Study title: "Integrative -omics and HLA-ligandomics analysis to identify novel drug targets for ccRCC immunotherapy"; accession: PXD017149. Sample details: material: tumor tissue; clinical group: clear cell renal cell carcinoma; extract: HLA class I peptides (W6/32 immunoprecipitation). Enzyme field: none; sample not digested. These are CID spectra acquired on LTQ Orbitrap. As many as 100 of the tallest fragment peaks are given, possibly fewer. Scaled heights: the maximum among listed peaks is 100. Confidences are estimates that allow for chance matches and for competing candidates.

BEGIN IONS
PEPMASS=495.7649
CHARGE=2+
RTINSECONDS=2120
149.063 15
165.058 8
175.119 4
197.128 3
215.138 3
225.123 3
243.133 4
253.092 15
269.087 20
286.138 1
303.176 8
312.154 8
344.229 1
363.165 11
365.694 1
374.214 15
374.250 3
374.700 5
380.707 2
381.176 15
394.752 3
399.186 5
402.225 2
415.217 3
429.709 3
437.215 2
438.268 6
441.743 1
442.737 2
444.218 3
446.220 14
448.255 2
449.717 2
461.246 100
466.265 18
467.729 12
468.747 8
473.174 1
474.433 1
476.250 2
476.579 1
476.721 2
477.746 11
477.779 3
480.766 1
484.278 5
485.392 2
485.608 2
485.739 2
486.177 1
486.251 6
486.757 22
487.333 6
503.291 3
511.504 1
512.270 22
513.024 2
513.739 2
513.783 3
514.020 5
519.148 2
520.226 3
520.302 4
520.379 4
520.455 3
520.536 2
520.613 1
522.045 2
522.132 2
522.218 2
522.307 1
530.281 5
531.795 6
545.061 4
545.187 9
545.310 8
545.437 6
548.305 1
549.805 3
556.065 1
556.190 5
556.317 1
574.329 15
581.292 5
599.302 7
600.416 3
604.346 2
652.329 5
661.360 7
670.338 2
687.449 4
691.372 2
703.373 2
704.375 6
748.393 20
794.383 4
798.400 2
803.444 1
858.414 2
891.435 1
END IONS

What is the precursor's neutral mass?
Mass (neutral) 989.515 Da, computed as (m/z − 1.00728) × 2.

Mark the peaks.
175.12 [y1] | 215.14 [a2] | 225.12 [b2-H2O] | 243.13 [b2] | 303.18 [y2] | 312.15 [b3-H2O] | 365.69 [y7-H2O²⁺] | 374.21 [y3] | 374.70 [y7²⁺] | 399.19 [b4-H2O] | 444.22 [y4-NH3] | 461.25 [y4] | 486.76 [precursor-H2O²⁺] | 512.27 [b5-H2O] | 530.28 [b5] | 556.32 [y5-H2O] | 574.33 [y5] | 599.30 [b6-H2O] | 661.36 [y6] | 670.34 [b7-H2O] | 748.39 [y7] | 798.40 [b8-H2O]

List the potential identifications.
#1 ELSSISAQR - 99%
Probable co-eluting peptide: DSTSLLAKR (2+, m/z 495.78): 374.25 [y3] | 487.33 [y4] | 600.42 [y5] | 687.45 [y6]